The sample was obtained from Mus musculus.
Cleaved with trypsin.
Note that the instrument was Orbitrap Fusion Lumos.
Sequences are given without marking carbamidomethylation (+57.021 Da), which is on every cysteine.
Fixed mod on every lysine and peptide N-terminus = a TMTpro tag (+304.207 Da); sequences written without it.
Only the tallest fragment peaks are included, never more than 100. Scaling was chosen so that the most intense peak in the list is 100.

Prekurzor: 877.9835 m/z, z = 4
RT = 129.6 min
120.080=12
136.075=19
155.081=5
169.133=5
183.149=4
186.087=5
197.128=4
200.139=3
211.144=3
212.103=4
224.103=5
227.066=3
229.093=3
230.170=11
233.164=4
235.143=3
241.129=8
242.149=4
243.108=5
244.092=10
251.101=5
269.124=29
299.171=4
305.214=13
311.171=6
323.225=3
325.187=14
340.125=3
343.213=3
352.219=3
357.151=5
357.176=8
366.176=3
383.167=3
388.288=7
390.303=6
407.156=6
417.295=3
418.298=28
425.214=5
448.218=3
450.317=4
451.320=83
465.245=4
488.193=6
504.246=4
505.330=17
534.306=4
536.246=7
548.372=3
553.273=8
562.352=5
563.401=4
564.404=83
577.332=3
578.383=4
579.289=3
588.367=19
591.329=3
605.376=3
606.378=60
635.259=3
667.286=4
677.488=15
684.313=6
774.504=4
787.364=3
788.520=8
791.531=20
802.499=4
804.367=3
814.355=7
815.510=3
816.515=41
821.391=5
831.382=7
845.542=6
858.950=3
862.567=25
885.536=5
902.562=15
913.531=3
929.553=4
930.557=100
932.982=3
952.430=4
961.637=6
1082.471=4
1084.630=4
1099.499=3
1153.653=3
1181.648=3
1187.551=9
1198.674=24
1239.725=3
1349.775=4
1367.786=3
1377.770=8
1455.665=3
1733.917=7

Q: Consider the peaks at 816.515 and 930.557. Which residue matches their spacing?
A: The residue matching the gap of 114.042 is asparagine (N), residue mass 114.043.

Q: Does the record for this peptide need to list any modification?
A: None to report.

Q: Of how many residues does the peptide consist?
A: A total of 26 residues.

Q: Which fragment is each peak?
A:
  451.320 y1
  564.404 y2
  677.488 y3
  791.531 y4
  862.567 y5
  961.637 y6
  1239.725 y8
  1367.786 y9
  418.298 b1
  505.330 b2
  606.378 b3
  816.515 b5
  930.557 b6
  1084.630 b8
  1198.674 b9
  774.504 y4-NH3
  845.542 y5-NH3
  1349.775 y9-H2O
  588.367 b3-H2O
  913.531 b6-NH3
  1181.648 b9-NH3
  1377.770 b11-NH3
  1733.917 b14-NH3
  390.303 a1
  578.383 a3
  788.520 a5
  902.562 a6
  155.081 int. PG
  169.133 int. PV-CO
  183.149 int. PL-CO
  186.087 int. AN
  197.128 int. PV
  211.144 int. PL
  212.103 int. NP
  229.093 int. NN
  242.149 int. IQ
  243.108 int. NQ
  244.092 int. QD
  269.124 int. NPG
  299.171 int. ANL
  311.171 int. NPV
  325.187 int. PLN
  357.151 int. NNQ
  357.176 int. IQD
  366.176 int. PGNP
  383.167 int. NPGN
  407.156 int. QDY
  425.214 int. NPVN
  448.218 int. YVAN
  465.245 int. PGNPV
  488.193 int. NNQM
  504.246 int. FIQD
  553.273 int. PVNNQ
  579.289 int. PGNPVN
  684.313 int. PVNNQM
  120.080 Imm-F
  136.075 Imm-Y
  305.214 cleaved tag

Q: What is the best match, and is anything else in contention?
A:
- ISTPLNPGNPVNNQMFIQDYVANLLK - 0.99

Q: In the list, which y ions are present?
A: y1, y2, y3, y4, y5, y6, y8 and y9.

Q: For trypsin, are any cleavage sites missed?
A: None present.

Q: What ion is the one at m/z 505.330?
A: The m/z 505.330 peak is b2, meaning the first 2 residues (IS), charge 1+.